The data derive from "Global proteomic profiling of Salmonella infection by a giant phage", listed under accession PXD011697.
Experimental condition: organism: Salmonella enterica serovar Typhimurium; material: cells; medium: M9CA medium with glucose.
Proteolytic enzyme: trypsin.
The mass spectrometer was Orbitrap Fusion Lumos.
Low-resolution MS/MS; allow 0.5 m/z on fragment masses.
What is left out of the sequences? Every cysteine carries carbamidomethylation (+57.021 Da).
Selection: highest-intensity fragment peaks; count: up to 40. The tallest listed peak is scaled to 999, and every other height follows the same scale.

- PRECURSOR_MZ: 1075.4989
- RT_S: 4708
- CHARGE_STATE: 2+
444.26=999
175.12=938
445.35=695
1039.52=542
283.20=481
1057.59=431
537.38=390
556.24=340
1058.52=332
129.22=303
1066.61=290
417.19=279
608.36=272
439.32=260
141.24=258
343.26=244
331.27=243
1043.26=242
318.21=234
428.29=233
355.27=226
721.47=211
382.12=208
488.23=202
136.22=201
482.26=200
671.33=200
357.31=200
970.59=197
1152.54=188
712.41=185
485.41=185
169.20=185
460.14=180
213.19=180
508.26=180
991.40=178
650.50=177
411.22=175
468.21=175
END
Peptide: APGSDKWQQISWEEAFDR
Posterior probability: 0.90
Mods: none | Formula: C96H136N26O31 | Monoisotopic mass: 2148.9865 Da | Intensity explained: 28% | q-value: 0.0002 | Measured neutral mass: 2148.983 Da
Annotated peaks: 141.24 = a2, 169.20 = b2, 175.12 = y1, 428.29 = b5, 508.26 = y4, 556.24 = b6, 991.40 = y16++, 1039.52 = y8, 1066.61 = precursor-H2O++, 1152.54 = y9